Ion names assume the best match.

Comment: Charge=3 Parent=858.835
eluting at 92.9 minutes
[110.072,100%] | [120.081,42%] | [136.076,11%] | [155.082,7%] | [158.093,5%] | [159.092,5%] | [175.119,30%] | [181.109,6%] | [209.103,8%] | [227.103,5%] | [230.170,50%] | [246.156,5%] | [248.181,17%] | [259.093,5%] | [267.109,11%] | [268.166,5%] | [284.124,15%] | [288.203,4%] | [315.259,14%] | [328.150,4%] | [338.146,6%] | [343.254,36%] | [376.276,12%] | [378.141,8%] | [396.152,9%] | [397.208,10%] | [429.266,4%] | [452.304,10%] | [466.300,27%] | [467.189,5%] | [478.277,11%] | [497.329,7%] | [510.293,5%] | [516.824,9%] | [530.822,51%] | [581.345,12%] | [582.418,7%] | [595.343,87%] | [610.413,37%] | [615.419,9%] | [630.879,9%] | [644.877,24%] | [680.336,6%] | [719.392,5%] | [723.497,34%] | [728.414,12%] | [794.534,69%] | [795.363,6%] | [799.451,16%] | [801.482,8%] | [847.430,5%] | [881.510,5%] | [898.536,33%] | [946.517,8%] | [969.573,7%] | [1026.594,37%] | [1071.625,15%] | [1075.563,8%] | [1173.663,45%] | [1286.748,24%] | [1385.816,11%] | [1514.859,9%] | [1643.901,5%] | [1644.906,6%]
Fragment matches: y1 +R = 175.12, y2 +L = 288.20, y5 +ILT = 615.42, y7 +GE = 801.48, y8 +P = 898.54, y9 +A = 969.57, y10 +G = 1026.59, y11 +F = 1173.66, y12 +I = 1286.75, y13 +V = 1385.82, y14 +E = 1514.86, y15 +E = 1643.90, b1 +[+229.1629]-L = 343.25, b3 +PG = 497.33, b4 +L = 610.41, b5 +I = 723.50, b6 +A = 794.53, b7(2+) +H = 466.30, b8(2+) +E = 530.82, b9(2+) +E = 595.34, b10(2+) +V = 644.88, y1-NH3 = 158.09, y8-NH3 = 881.51, a1 = 315.26, a4 = 582.42, int. PG = 155.08, int. AH-CO = 181.11, int. AH = 209.10, int. EE = 259.09, int. HE = 267.11, int. PGL = 268.17, int. PGE = 284.12, int. AHE = 338.15, int. HEE-H2O = 378.14, int. HEE = 396.15, int. PGEI = 397.21, int. AHEE = 467.19, int. PGEIL = 510.29, Imm-H = 110.07, Imm-F = 120.08, whole tag = 230.17, y15 isotope = 1644.91
Hits:
- [+229.1629]-LPGLIAHEEVIFGAPGEILTLR 0.99
PTMs: a TMT 6/10/11-plex tag on the N-terminus
Formula: C117[13C]4H197N28[15N]O32
Theoretical neutral mass: 2573.4784 Da
Share of listed intensity explained: 82%
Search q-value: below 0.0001

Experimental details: Material from Synechococcus elongatus PCC 7942 = FACHB-805 was analysed. Recorded for this sample: strain: PCC 7942; method: TMT labelling, nanoLC-MS/MS Q Exactive HF-X, HCD DDA; mixed conditions: uninduced, 2 h induced, 4 h induced degron system (3 replicates each). Digestion was done with trypsin.